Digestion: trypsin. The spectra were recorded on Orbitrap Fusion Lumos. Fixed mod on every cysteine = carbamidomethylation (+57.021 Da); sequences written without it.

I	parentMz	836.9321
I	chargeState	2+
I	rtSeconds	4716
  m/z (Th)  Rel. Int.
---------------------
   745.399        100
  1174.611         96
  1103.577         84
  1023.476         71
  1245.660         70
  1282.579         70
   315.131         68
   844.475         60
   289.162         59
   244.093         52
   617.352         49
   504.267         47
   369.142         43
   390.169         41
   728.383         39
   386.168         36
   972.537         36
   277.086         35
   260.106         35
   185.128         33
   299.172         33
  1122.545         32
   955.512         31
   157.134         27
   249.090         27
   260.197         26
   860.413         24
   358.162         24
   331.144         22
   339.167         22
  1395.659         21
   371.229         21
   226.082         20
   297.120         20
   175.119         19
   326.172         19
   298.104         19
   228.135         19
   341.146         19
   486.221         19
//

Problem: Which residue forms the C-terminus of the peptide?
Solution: K = lysine.

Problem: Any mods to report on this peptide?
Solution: Modifications to report: none.

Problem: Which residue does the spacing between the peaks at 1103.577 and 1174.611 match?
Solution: The gap comes to 71.034. The residue that fits is alanine (A), residue mass 71.037.

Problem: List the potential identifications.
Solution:
1) LANEAAMQVQLDELK - 0.99

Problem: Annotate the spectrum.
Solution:
m/z 157.134: a2
m/z 185.128: b2
m/z 226.082: NE-H2O internal
m/z 228.135: QV internal
m/z 244.093: NE internal
m/z 260.106: MQ internal
m/z 260.197: y2
m/z 297.120: ANE-H2O internal
m/z 299.172: b3
m/z 315.131: ANE internal
m/z 331.144: AMQ internal
m/z 358.162: LDE internal
m/z 371.229: y3-H2O
m/z 386.168: ANEA internal
m/z 486.221: QLDE internal
m/z 504.267: y4
m/z 617.352: y5
m/z 728.383: y6-NH3
m/z 844.475: y7
m/z 955.512: y8-NH3
m/z 972.537: y8
m/z 1103.577: y9
m/z 1174.611: y10
m/z 1245.660: y11
m/z 1395.659: b13-H2O
Likely also present: M[Oxidation]EICVYDLEVDNR/2 at m/z 836.37, with y1 175.119, b2 277.086, y2 289.162, b3 390.169, y7 860.413, y8 1023.476, y9 1122.545, y10 1282.579